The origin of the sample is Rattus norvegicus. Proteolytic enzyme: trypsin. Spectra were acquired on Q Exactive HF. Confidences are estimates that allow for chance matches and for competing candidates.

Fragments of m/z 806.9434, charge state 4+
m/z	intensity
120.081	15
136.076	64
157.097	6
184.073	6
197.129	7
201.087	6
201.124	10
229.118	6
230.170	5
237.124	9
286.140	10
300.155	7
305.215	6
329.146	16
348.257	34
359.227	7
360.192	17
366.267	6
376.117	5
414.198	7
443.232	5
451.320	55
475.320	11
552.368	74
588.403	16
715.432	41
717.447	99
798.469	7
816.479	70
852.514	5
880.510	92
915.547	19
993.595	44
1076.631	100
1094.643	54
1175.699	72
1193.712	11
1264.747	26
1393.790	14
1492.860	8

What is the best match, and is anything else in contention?
[TMTpro]-GILEYLTVAEVVETMEDLVTYTK[TMTpro]
Confidence: near certain
Could also be: none close

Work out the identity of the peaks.
y1+ at 451.32; y2+ at 552.37; y3+ at 715.43; y4+ at 816.48; y5+ at 915.55; b2+ at 475.32; b3+ at 588.40; b4+ at 717.45; b5+ at 880.51; b6+ at 993.60; b7+ at 1094.64; b8+ at 1193.71; b9+ at 1264.75; b10+ at 1393.79; b11+ at 1492.86; y4-H2O+ at 798.47; b7-H2O+ at 1076.63; b8-H2O+ at 1175.70; a5+ at 852.51; internal AE at 201.09; internal TV at 201.12; internal EV at 229.12; internal VAE at 300.16; internal MED at 376.12; Imm-Y at 136.08; whole tag at 305.22